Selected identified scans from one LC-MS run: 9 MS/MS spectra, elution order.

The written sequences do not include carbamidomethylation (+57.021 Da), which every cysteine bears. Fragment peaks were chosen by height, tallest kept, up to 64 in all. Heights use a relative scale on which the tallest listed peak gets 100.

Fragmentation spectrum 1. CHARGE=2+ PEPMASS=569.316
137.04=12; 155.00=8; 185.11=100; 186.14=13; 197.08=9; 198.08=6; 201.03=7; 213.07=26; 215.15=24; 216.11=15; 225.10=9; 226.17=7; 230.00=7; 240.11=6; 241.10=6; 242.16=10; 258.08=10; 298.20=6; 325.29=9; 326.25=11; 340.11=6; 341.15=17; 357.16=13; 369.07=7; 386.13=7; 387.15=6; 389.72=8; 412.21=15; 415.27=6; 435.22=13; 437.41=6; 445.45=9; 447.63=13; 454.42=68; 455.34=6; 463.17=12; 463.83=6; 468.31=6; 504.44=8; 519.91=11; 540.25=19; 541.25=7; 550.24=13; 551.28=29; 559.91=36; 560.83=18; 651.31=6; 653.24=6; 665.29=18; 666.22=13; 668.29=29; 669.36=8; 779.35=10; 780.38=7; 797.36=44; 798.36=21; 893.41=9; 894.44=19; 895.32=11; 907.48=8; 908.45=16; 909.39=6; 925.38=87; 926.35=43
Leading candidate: VIQEQQNLR(+10)
Estimated confidence: confident
Chemical formula: C41[13C]6H82N12[15N]4O16; From protein: UPF0768 protein YBL029C-A (YBL029C-A, Q3E756); Protein's organism: Saccharomyces cerevisiae
Assignments:
- y2, 298.20
- y3, 412.21
- y4, 540.25
- y5, 668.29
- y6, 797.36
- y7, 925.38
- y7++, 463.17
- y8++, 519.91
- b2, 213.07
- b3, 341.15
- y5-NH3, 651.31
- y6-H2O, 779.35
- y7-H2O, 907.48
- y7-H2O++, 454.42
- y1 or a2, 185.11
- p-H2O++, 559.91
- y4 isotope, 541.25
- y5 isotope, 669.36
- y6 isotope, 798.36
- y7 isotope, 926.35

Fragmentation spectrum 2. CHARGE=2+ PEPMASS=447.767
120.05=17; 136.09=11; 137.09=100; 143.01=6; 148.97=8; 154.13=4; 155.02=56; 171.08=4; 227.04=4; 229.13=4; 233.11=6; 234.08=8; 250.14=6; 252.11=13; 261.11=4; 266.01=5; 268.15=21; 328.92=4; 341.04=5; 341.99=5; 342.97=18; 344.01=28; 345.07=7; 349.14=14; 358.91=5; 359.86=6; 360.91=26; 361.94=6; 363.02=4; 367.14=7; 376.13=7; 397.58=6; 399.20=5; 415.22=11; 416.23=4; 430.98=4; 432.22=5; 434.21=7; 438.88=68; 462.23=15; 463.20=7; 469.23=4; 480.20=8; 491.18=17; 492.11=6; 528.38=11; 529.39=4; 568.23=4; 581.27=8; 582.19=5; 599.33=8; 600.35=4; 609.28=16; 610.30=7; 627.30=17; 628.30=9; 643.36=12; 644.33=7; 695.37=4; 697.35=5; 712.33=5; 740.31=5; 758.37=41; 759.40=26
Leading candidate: K(+8)DDLFIK(+8)
Estimated confidence: confident
Chemical formula: C29[13C]12H67N5[15N]4O12; From protein: Elongation factor 2 (EFT1, P32324); Protein's organism: Saccharomyces cerevisiae
Assignments:
- y1, 155.02
- y2, 268.15
- y3, 415.22
- y4, 528.38
- y5, 643.36
- y6, 758.37
- b2, 252.11
- b3, 367.14
- b4, 480.20
- b5, 627.30
- y1-H2O, 137.09
- y2-H2O, 250.14
- b2-H2O, 234.08
- b3-H2O, 349.14
- b4-H2O, 462.23
- b5-H2O, 609.28
- a5, 599.33
- a6, 712.33
- p-H2O++, 438.88
- immonium F, 120.05
- y3 isotope, 416.23
- y4 isotope, 529.39
- b5 isotope, 628.30
- y5 isotope, 644.33

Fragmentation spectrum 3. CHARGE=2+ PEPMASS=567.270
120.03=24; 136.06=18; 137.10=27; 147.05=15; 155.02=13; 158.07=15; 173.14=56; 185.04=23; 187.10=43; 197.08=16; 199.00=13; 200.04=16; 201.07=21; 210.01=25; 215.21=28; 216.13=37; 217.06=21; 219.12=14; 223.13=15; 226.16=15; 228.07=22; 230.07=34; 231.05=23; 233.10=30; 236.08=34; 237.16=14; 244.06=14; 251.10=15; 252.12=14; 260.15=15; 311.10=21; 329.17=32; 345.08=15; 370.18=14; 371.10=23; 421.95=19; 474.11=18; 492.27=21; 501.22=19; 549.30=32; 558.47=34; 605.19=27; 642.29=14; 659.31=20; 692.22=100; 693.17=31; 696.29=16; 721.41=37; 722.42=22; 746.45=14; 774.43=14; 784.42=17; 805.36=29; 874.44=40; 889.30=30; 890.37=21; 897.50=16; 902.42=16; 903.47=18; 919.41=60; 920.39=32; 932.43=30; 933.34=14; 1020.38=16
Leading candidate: LTNLSMECR(+10)
Estimated confidence: confident
Chemical formula: C38[13C]6H78N10[15N]4O16S2; From protein: Nuclear migration protein NUM1 (NUM1, Q00402); Protein's organism: Saccharomyces cerevisiae
Assignments:
- y1, 185.04
- y2, 345.08
- y3, 474.11
- y4, 605.19
- y5, 692.22
- y6, 805.36
- y7, 919.41
- y8, 1020.38
- b2, 215.21
- b3, 329.17
- y7-NH3, 902.42
- b2-H2O, 197.08
- b3-H2O, 311.10
- b6-H2O, 642.29
- b8-NH3, 932.43
- a2, 187.10
- p-H2O++, 558.47
- y5 isotope, 693.17
- y7 isotope, 920.39
- b8-NH3 isotope, 933.34

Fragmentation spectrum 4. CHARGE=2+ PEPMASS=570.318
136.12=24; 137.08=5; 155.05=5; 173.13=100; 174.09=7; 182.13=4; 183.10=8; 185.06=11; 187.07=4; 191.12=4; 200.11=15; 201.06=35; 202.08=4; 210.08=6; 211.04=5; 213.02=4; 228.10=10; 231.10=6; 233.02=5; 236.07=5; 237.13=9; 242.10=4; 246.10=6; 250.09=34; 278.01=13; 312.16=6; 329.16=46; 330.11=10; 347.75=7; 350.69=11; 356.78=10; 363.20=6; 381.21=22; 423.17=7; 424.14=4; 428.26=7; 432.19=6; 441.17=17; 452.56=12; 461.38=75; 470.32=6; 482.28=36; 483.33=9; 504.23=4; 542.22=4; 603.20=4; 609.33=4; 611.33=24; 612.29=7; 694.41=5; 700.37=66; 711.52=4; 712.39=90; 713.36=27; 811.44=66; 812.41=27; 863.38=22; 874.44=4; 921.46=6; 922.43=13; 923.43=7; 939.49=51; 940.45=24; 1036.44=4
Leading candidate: SIQVTETPVR(+10)
Estimated confidence: confident
Chemical formula: C42[13C]6H84N10[15N]4O17; From protein: Coatomer subunit beta' (SEC27, P41811); Protein's organism: Saccharomyces cerevisiae
Assignments:
- y1, 185.06
- y3, 381.21
- y4, 482.28
- y5, 611.33
- y6, 712.39
- y6++, 356.78
- y7, 811.44
- y8, 939.49
- y8++, 470.32
- b2, 201.06
- b3, 329.16
- b4, 428.26
- y3-H2O, 363.20
- y6-H2O, 694.41
- y8-H2O, 921.46
- y8-NH3, 922.43
- y8-H2O++, 461.38
- b2-H2O, 183.10
- b3-NH3, 312.16
- a2, 173.13
- y4 isotope, 483.33
- y5 isotope, 612.29
- y6 isotope, 713.36
- y7 isotope, 812.41
- y8-NH3 isotope, 923.43
- y8 isotope, 940.45

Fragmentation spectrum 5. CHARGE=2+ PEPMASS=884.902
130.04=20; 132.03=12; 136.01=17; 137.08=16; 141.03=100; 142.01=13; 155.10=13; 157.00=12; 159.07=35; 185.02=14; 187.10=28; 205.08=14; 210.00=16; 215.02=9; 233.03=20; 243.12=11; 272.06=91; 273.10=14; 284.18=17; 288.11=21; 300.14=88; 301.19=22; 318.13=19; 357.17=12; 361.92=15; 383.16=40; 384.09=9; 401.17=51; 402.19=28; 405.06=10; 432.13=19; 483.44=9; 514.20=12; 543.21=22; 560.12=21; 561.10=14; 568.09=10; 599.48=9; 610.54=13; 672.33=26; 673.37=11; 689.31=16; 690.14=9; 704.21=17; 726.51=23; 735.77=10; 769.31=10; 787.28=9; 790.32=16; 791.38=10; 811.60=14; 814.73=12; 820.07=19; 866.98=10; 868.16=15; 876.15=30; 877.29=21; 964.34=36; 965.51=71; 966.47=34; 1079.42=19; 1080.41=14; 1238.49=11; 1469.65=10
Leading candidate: IWTMGTDSSTEQNYK(+8)
Estimated confidence: confident
Chemical formula: C69[13C]6H113N17[15N]2O28S; From protein: U3 small nucleolar RNA-associated protein 4 (UTP4, Q06679); Protein's organism: Saccharomyces cerevisiae
Assignments:
- y1, 155.10
- y2, 318.13
- y3, 432.13
- y4, 560.12
- y5, 689.31
- y6, 790.32
- y8, 964.34
- y9, 1079.42
- y13, 1469.65
- b2, 300.14
- b3, 401.17
- y4-NH3, 543.21
- b3-H2O, 383.16
- b4-H2O, 514.20
- b7-H2O, 787.28
- a2, 272.06
- b6-H2O or y5-NH3, 672.33
- immonium Y, 136.01
- immonium W, 159.07
- b3-H2O isotope, 384.09
- y5 isotope, 690.14
- y6 isotope, 791.38

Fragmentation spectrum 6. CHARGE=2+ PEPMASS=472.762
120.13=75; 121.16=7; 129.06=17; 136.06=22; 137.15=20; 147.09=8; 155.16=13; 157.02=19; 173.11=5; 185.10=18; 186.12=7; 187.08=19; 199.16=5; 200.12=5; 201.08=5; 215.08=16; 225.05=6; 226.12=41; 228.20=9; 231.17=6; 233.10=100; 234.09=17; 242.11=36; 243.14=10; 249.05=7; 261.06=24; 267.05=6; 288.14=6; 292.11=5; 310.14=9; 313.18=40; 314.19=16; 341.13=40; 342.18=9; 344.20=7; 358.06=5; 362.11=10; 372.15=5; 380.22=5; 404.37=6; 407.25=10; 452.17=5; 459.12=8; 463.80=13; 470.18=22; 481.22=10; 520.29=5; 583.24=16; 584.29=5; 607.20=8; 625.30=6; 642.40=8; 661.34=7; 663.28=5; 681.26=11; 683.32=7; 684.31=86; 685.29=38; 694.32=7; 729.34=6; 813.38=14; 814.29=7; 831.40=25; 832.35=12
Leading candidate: LFTLEDAK(+8)
Estimated confidence: confident
Chemical formula: C37[13C]6H69N7[15N]2O14; From protein: Protein translocation protein SEC63 (SEC63, P14906); Protein's organism: Saccharomyces cerevisiae
Assignments:
- y1, 155.16
- y2, 226.12
- y3, 341.13
- y4, 470.18
- y5, 583.24
- y5++, 292.11
- y6, 684.31
- y7, 831.40
- b2, 261.06
- b3, 362.11
- y4-H2O, 452.17
- y7-H2O, 813.38
- b3-H2O, 344.20
- a2, 233.10
- p-H2O++, 463.80
- immonium F, 120.13
- y5 isotope, 584.29
- y6 isotope, 685.29
- y7 isotope, 832.35

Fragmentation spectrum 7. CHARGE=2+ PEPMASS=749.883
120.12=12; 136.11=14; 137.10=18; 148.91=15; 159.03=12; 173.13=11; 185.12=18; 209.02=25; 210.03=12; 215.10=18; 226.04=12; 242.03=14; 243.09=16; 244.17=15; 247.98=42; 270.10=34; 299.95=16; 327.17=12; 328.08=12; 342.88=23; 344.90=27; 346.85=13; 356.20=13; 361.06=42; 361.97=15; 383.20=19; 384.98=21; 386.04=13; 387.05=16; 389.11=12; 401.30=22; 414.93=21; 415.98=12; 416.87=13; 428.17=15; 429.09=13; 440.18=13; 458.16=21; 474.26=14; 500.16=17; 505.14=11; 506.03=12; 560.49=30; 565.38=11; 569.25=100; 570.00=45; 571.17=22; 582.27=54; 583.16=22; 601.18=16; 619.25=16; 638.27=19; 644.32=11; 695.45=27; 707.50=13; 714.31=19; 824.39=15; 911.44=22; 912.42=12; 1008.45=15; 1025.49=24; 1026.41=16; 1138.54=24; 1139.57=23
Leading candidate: SCILNSELPVNSR(+10)
Estimated confidence: confident
Chemical formula: C55[13C]6H105N15[15N]4O22S; From protein: ATP-dependent RNA helicase DBP9 (DBP9, Q06218); Protein's organism: Saccharomyces cerevisiae
Assignments:
- y1, 185.12
- y5, 582.27
- y6, 695.45
- y7, 824.39
- y8, 911.44
- y9, 1025.49
- y10, 1138.54
- y10++, 570.00
- b2, 247.98
- b3, 361.06
- b4, 474.26
- y9-NH3, 1008.45
- b3 isotope, 361.97
- y5 isotope, 583.16
- y8 isotope, 912.42
- y9 isotope, 1026.41

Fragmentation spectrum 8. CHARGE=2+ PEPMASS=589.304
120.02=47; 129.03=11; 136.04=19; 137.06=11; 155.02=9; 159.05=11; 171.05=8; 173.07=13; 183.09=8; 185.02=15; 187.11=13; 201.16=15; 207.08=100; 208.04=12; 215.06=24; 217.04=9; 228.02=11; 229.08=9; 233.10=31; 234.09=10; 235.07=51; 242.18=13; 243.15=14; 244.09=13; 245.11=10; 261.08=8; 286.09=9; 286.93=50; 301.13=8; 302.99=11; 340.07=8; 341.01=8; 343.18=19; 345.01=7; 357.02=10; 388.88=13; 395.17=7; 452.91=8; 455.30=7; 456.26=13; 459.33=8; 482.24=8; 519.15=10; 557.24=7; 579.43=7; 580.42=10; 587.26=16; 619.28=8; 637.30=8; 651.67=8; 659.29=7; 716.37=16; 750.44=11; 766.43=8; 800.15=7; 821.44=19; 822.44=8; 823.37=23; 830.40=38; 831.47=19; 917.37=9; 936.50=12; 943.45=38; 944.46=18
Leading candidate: SFLNEMLTSK(+8)
Estimated confidence: confident
Chemical formula: C45[13C]6H84N10[15N]2O17S; From protein: Putative glutamine amidotransferase YLR126C (YLR126C, Q12288); Protein's organism: Saccharomyces cerevisiae
Assignments:
- y1, 155.02
- y2, 242.18
- y3, 343.18
- y4, 456.26
- y5, 587.26
- y6, 716.37
- y7, 830.40
- y8, 943.45
- b2, 235.07
- b8, 936.50
- b2-H2O, 217.04
- a2, 207.08
- p-H2O++, 580.42
- immonium F, 120.02
- y7 isotope, 831.47
- y8 isotope, 944.46

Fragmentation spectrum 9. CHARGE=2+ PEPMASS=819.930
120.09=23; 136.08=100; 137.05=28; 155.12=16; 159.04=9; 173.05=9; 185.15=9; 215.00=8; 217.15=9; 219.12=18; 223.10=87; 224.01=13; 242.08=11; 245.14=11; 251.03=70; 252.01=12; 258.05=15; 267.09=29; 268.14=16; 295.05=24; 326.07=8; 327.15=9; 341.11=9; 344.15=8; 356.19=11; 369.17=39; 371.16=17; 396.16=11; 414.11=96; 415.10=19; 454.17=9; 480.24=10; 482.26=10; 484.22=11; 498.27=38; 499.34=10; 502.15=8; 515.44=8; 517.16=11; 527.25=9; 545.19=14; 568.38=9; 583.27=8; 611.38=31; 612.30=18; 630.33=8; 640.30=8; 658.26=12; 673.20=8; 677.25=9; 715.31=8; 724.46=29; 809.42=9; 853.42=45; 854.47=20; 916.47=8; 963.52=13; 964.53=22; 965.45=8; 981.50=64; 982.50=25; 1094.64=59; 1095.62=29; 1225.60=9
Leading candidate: SYYMLQEILETIK(+8)
Estimated confidence: confident
Chemical formula: C69[13C]6H119N13[15N]2O23S; From protein: IML2-like protein YKR018C (YKR018C, P36114); Protein's organism: Saccharomyces cerevisiae
Assignments:
- y1, 155.12
- y2, 268.14
- y3, 369.17
- y4, 498.27
- y5, 611.38
- y6, 724.46
- y7, 853.42
- y8, 981.50
- y9, 1094.64
- y10, 1225.60
- b2, 251.03
- b3, 414.11
- b4, 545.19
- b5, 658.26
- y4-H2O, 480.24
- y8-H2O, 963.52
- y8-NH3, 964.53
- b3-H2O, 396.16
- b5-H2O, 640.30
- a2, 223.10
- a4, 517.16
- a5, 630.33
- immonium Y, 136.08
- b3 isotope, 415.10
- y4 isotope, 499.34
- y7 isotope, 854.47
- y8-NH3 isotope, 965.45
- y8 isotope, 982.50
- y9 isotope, 1095.62

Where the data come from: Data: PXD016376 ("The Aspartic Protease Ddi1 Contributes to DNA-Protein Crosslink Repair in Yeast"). Sample origin: Saccharomyces cerevisiae. Experimental condition: material: chromatin fraction. The digestion used trypsin. For these measurements the instrument was Orbitrap Fusion and fragmentation was done by HCD. Low-resolution MS/MS; allow 0.5 m/z on fragment masses.